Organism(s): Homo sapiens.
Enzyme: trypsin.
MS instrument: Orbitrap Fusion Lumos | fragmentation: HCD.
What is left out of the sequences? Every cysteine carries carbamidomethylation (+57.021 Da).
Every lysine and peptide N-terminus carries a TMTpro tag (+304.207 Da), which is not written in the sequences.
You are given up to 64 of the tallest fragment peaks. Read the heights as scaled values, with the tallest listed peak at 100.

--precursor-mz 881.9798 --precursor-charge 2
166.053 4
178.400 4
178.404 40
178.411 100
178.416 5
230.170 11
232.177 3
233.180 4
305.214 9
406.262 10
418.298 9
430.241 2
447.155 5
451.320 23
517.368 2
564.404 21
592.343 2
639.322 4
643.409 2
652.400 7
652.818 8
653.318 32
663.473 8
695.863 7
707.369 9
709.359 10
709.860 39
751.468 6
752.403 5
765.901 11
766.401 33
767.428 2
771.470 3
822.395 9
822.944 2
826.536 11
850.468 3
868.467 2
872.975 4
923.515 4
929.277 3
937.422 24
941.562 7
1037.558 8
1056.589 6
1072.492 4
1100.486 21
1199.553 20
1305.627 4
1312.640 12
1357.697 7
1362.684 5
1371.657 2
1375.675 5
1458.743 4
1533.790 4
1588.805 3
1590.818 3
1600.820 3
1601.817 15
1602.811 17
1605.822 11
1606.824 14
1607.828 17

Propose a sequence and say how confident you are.
TWDDDYVLK (99%)

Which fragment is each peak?
451.320 y1
564.404 y2
663.473 y3
826.536 y4
941.562 y5
1056.589 y6
1357.697 y8
406.262 b1
592.343 b2
707.369 b3
822.395 b4
937.422 b5
1100.486 b6
1199.553 b7
1312.640 b8
1072.492 a6
872.975 p-18^2
305.214 whole tag

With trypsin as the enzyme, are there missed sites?
No missed cleavages.

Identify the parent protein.
E3 ubiquitin-protein ligase HECTD1 (HECTD1, Q9ULT8), residues 1760 to 1768.

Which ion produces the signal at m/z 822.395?
Assignment for m/z 822.395: b4, i.e. the first 4 residues (TWDD), charge 1+.